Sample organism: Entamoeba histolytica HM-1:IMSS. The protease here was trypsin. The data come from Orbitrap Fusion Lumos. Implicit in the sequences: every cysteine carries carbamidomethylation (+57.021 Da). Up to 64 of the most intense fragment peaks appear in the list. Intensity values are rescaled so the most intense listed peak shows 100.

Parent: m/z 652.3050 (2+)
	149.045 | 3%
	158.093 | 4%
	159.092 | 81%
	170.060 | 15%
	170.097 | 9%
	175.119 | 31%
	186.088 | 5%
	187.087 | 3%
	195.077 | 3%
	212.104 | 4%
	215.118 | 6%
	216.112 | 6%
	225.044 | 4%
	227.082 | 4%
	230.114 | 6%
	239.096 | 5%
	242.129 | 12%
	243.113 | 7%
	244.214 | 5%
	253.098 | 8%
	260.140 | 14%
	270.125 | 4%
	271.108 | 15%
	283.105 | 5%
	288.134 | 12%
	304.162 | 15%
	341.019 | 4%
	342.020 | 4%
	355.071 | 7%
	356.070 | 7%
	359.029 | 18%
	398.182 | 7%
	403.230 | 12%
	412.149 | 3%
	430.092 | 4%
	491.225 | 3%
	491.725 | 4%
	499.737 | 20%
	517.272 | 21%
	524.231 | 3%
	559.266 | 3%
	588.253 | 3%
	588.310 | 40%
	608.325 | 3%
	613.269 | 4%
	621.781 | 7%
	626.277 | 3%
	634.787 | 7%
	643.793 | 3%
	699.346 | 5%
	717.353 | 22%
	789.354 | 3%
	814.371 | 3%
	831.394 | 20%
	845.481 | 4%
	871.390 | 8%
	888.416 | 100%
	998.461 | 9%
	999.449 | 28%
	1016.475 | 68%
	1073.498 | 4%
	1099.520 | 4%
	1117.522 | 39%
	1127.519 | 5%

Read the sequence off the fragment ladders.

The precursor m/z of 652.3050 at charge 2+ translates to a neutral mass of 1302.595 Da.

y series, read from the C-terminus, starting from water plus a proton (19.018):
y1 175.119: +156.101 = R
y2 304.162: +129.043 = E
y3 403.230: +99.068 = V
y4 517.272: +114.042 = N
y5 588.310: +71.038 = A
y6 717.353: +129.043 = E
y7 831.394: +114.041 = N
y8 888.416: +57.022 = G
y9 1016.475: +128.059 = Q
y10 1117.522: +101.047 = T
The gap from the last y ion to the whole peptide (MH+) is 186.08, which corresponds to W

So the match is WTQGNEANVER, and its mass works out to 1302.595 Da.

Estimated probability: 99%
Matched peaks:
m/z 158.09: y1-17
m/z 159.09: W immonium
m/z 175.12: y1
m/z 186.09: QG internal
m/z 212.10: TQ-18 internal
m/z 230.11: TQ internal
m/z 260.14: a2
m/z 270.13: b2-18
m/z 288.13: b2
m/z 304.16: y2
m/z 398.18: b3-18
m/z 403.23: y3
m/z 499.74: y9-18^2+
m/z 517.27: y4
m/z 559.27: y10^2+
m/z 588.31: y5
m/z 643.79: prec-17^2+
m/z 699.35: y6-18
m/z 717.35: y6
m/z 814.37: y7-17
m/z 831.39: y7
m/z 871.39: y8-17
m/z 888.42: y8
m/z 998.46: y9-18
m/z 999.45: y9-17
m/z 1016.48: y9
m/z 1099.52: y10-18
m/z 1117.52: y10